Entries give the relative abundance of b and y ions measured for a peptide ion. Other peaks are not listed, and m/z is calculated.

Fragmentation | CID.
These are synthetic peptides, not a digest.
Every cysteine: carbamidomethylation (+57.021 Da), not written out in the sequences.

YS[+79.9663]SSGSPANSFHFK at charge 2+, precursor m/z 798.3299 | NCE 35
<pre>
294.181,13 y2
331.069,3 b2
418.101,2 b3
425.714,9 y7++
431.240,21 y3
505.133,3 b4
517.756,5 y9++
562.154,5 b5
578.309,7 y4
589.783,10 y11++
633.299,85 y12++
649.187,9 b6
651.743,5 b12++
665.341,16 y5
716.798,8 y13++
725.277,24 b13++
746.239,20 b7
779.383,18 y6
817.276,3 b8
850.421,10 y7
931.319,17 b9
947.473,100 y8
1018.351,4 b10
1034.505,9 y9
1091.527,11 y10
1178.559,7 y11
1265.591,2 y12
1302.479,4 b12
1432.589,1 y13
1449.547,4 b13
</pre>

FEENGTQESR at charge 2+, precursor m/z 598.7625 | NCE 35
<pre>
175.119,6 y1
262.151,25 y2
277.118,44 b2
391.194,16 y3
396.186,9 y7++
406.161,19 b3
460.707,12 y8++
519.252,31 y4
520.204,22 b4
525.228,28 y9++
577.225,53 b5
620.300,16 y5
677.321,41 y6
678.273,16 b6
791.364,47 y7
806.332,6 b7
920.407,100 y8
935.374,19 b8
1049.449,6 y9
</pre>

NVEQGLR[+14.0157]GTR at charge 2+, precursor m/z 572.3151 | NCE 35
<pre>
175.119,10 y1
214.119,12 b2
276.167,3 y2
308.698,6 y5++
333.188,28 y3
337.209,4 y6++
343.161,11 b3
401.238,100 y7++
406.225,4 b7++
434.735,3 b8++
465.759,16 y8++
471.220,17 b4
485.259,4 b9++
503.305,5 y4
515.294,11 y9++
528.241,9 b5
616.389,1 y5
641.325,3 b6
673.410,6 y6
801.469,3 y7
811.442,12 b7
868.464,4 b8
930.512,4 y8
969.511,23 b9
</pre>